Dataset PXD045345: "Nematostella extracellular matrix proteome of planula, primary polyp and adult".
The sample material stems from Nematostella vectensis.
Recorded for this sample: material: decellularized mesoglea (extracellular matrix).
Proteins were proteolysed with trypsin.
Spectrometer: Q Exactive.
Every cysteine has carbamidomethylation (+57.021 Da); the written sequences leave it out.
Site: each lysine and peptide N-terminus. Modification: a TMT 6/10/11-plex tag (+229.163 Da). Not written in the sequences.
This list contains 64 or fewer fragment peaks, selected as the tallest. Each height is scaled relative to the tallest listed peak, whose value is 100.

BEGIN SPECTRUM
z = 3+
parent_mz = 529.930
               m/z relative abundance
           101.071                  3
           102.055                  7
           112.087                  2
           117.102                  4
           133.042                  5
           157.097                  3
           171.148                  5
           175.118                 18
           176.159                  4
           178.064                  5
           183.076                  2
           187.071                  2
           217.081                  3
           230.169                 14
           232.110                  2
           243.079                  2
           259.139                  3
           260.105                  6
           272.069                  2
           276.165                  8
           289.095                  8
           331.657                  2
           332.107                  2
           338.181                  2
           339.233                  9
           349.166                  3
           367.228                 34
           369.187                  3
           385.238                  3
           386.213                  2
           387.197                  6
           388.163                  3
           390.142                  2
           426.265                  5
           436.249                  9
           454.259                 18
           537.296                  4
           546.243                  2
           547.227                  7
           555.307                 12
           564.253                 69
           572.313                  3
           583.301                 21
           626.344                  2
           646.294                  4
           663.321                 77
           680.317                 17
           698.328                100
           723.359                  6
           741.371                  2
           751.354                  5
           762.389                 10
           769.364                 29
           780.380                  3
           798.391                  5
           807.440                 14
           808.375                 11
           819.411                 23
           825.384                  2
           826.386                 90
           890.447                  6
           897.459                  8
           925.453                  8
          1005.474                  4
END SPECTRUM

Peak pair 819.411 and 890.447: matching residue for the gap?
A difference of 71.036 is observed; it matches alanine (A), residue mass 71.037.

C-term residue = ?
Residue: arginine (R).

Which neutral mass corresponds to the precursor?
Neutral mass: 1586.768 Da; formula: (m/z − 1.00728) × 3.

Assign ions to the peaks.
imm(Q)	101.071
imm(E)	102.055
imm(R-NH3)	112.087
imm(C(cam))	133.042
internal GV	157.097
y1	175.118
internal DA	187.071
internal SE	217.081
whole tag	230.169
internal VC-CO	232.110
y2-NH3	259.139
internal VC	260.105
y2	276.165
internal CQ	289.095
internal SED	332.107
a1	339.233
b1	367.228
y3-H2O	386.213
y3-NH3	387.197
internal VCQ	388.163
internal CQT	390.142
a2	426.265
b2-H2O	436.249
b2	454.259
y4-H2O	546.243
y4-NH3	547.227
a3	555.307
y4	564.253
b3	583.301
y5-NH3	646.294
y5	663.321
b4-H2O	680.317
b4	698.328
a5	741.371
b5-H2O	751.354
y6	762.389
b5	769.364
a6	798.391
b6-H2O	808.375
y7	819.411
b6	826.386
y8	890.447
a7	897.459
b7	925.453
y9	1005.474

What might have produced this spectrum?
HSEDAGVVCQTR, probability 0.99

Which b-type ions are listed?
b1, b2, b3, b4, b5, b6 and b7.